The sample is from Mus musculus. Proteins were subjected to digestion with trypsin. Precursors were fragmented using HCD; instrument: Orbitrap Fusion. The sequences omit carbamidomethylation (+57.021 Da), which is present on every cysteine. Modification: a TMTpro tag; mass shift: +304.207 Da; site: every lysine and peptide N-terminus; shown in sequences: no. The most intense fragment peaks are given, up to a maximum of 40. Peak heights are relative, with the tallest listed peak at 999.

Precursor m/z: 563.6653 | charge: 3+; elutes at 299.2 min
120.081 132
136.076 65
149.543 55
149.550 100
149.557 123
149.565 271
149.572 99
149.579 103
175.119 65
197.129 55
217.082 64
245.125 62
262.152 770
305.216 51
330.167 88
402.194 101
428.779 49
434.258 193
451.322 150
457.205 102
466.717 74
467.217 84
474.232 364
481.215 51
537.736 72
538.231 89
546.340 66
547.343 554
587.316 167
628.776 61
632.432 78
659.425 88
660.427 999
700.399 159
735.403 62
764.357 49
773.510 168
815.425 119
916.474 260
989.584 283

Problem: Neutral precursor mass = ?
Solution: Taking the proton mass 1.00728 off the m/z and then multiplying by 3 gives 1687.974 Da.

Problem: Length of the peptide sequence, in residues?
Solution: Its length is 12 residues.

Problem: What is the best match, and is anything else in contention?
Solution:
#1 ELLITDLLPDSR (prob. 99%)

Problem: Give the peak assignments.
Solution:
* 175.119 = y1
* 262.152 = y2
* 474.232 = y4
* 587.316 = y5
* 700.399 = y6
* 815.425 = y7
* 916.474 = y8
* 434.258 = b1
* 547.343 = b2
* 660.427 = b3
* 773.510 = b4
* 989.584 = b6
* 245.125 = y2-NH3
* 457.205 = y4-NH3
* 632.432 = a3
* 217.082 = internal TD
* 330.167 = internal ITD
* 305.216 = whole tag

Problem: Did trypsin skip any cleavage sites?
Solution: Missed cleavages: none.

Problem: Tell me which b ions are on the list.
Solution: b1, b2, b3, b4 and b6.

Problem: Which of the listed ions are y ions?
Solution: y1, y2, y4, y5, y6, y7 and y8.

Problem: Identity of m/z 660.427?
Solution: The peak at m/z 660.427 comes from b3, that is, the first 3 residues (ELL), charge 1+.